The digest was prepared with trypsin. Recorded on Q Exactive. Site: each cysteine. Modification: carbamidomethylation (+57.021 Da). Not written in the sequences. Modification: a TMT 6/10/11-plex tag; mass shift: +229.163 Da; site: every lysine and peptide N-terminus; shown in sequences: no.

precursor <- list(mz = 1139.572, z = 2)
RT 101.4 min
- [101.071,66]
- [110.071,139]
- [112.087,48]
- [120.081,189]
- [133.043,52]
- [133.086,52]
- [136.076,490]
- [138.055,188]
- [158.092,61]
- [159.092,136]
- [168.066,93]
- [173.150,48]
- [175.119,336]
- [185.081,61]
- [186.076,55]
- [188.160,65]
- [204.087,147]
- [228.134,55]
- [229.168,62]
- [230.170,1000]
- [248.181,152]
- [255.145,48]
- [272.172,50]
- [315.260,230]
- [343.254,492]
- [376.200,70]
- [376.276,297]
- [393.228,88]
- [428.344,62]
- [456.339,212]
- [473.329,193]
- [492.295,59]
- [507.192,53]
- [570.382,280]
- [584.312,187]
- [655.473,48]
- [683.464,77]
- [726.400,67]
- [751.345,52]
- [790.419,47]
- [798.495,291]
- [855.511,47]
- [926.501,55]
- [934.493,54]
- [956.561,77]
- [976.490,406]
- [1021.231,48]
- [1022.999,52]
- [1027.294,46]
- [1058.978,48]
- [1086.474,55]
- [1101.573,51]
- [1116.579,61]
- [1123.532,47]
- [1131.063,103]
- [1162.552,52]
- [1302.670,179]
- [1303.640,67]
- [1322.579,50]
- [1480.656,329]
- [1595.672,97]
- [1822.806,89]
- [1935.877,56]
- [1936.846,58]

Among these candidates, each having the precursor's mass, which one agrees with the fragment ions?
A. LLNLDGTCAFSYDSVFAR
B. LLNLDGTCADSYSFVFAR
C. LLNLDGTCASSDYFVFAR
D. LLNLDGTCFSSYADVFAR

B.

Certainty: high
Peaks accounted for: y(1) at 175.119, y(3) at 393.228, y(4) at 492.295, y(6) at 726.400, y(8) at 976.490, y(10) at 1162.552, y(11) at 1322.579, y(13) at 1480.656, y(14) at 1595.672, y(16) at 1822.806, y(17) at 1935.877, b(1) at 343.254, b(2) at 456.339, b(3) at 570.382, b(4) at 683.464, b(5) at 798.495, b(6) at 855.511, b(7) at 956.561, b(8) at 1116.579, b(10) at 1302.670, y(1)-NH3 at 158.092, y(3)-NH3 at 376.200, a(1) at 315.260, a(2) at 428.344, a(4) at 655.473, parent-NH3(2+) at 1131.063, internal-LN at 228.134, R-NH3 immonium at 112.087, F immonium at 120.081, C(cam) immonium at 133.043, Y immonium at 136.076, intact tag at 230.170